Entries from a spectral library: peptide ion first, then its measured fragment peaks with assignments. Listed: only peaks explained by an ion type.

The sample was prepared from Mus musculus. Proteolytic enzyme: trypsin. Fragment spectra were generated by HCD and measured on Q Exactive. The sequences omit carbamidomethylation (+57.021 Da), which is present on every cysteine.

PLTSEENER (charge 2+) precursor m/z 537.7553
977.457 = 130 <y8>
864.369 = 568 <y7>
676.287 = 64 <y5>
547.246 = 79 <y4>
528.748 = 166 <prec-18^2>
480.219 = 34 <y8-18^2>
418.205 = 59 <y3>
312.191 = 91 <b3>
215.139 = 36 <internal LT>
211.144 = 335 <b2>
189.088 = 34 <internal TS>
183.149 = 999 <a2>
175.119 = 165 <y1>
102.055 = 36 <immonium E>
86.097 = 184 <immonium L/I>
84.045 = 53 <immonium E-18>
Estimated confidence: confident, 99%

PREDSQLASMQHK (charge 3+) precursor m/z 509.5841
826.404 = 193 <b7>
814.416 = 172 <y7>
713.323 = 939 <b6>
701.339 = 824 <y6>
630.302 = 822 <y5>
585.264 = 266 <b5>
498.229 = 221 <b4>
357.163 = 500 <b6^2>
351.174 = 197 <y6^2>
348.159 = 212 <b6-18^2>
315.656 = 141 <y5^2>
284.171 = 189 <y2>
266.162 = 149 <y2-18>
147.113 = 746 <y1>
130.086 = 318 <y1-17>
129.102 = 688 <y1-18>
110.072 = 999 <immonium H>
Estimated confidence: confident, 99%